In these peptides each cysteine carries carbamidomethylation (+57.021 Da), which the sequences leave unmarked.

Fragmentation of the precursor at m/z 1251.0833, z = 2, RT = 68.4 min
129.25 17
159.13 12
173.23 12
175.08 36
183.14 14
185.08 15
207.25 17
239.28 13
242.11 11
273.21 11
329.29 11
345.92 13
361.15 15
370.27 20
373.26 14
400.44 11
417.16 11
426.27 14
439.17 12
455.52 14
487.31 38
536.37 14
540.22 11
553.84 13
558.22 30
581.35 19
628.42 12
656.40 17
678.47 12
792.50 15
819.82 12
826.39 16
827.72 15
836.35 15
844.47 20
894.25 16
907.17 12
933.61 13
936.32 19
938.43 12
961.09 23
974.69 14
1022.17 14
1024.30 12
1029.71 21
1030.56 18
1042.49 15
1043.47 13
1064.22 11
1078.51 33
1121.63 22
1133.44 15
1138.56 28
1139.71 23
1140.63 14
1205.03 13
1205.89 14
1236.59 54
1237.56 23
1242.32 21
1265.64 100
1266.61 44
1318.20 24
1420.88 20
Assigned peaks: 159.13 imm W | 173.23 b2 | 175.08 y1 | 242.11 b3-H2O | 426.27 b5-H2O | 487.31 y4 | 581.35 b6 | 678.47 b7 | 792.50 b9 | 961.09 y17 2+ | 1029.71 y18 2+ | 1078.51 y19 2+ | 1121.63 b12 or y20 2+ | 1236.59 b13 | 1237.56 b13 isotope | 1242.32 p-H2O 2+ | 1265.64 y10 | 1266.61 y10 isotope
Hits:
- TASSPHPGGTEVDPGHWWDALQR [very strong]
PTMs: none
Formula: C110H157N33O35
Theoretical neutral mass: 2500.1520 Da
Mass error: +0.0 ppm
Intensity explained: 42%
Bond coverage: 9 of 22
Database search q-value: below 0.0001
Protein match: Xylulose kinase (xylB, I7G1I7)
Location: 29-51
Species: Mycolicibacterium smegmatis
Measured neutral mass: 2500.152 Da
Order not fixed by the main ion series: T1-A2, T10-D13, P14-D19, A20-Q22

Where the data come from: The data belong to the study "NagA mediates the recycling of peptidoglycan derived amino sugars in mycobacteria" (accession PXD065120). Sample origin: Mycolicibacterium smegmatis. Sample details: material: whole cells; medium: Middlebrook 7H9; time: mid-exponential phase (OD600 0.8); genotype: wild type. Enzymatic digestion was performed using trypsin. Tandem mass spectra were obtained on Orbitrap Fusion. Fragment masses are of low resolution, good to about 0.5 m/z.